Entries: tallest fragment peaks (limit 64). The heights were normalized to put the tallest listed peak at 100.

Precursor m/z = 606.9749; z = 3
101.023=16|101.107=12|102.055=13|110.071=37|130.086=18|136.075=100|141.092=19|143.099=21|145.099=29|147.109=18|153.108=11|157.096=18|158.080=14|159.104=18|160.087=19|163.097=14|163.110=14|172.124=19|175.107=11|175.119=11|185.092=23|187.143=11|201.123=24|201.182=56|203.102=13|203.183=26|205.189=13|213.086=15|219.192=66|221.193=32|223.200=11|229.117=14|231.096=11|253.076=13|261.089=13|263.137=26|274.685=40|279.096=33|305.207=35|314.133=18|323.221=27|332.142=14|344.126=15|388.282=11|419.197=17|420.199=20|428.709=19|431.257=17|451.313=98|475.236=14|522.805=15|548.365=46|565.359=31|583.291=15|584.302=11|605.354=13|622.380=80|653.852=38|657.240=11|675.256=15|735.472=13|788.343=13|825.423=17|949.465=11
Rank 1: TTEMETIYDLGNK(+304.21) - confident, 99%
Theoretical neutral mass: 1817.9024 Da
Error: +0.3 ppm
Bond coverage: 6 of 12
Residues whose order the peaks leave open: M4-D9
Peaks accounted for:
136.075 Imm-Y
451.313 y_1+
622.380 y_3+
565.359 y_2+
185.092 b_2-H2O+
314.133 b_3-H2O+
675.256 b_6-H2O+
332.142 b_3+
203.102 b_2+
788.343 b_7-H2O+
735.472 y_4+
605.354 y_3-NH3+
102.055 Imm-E
175.107 a_2+

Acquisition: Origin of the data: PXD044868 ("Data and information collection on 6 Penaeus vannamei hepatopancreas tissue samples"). The sample was obtained from Penaeus vannamei. Conditions of this sample: material: hepatopancreas; treatment: white spot syndrome virus infection; time: 12 h post infection. enzyme=trypsin. Recorded on Q Exactive HF.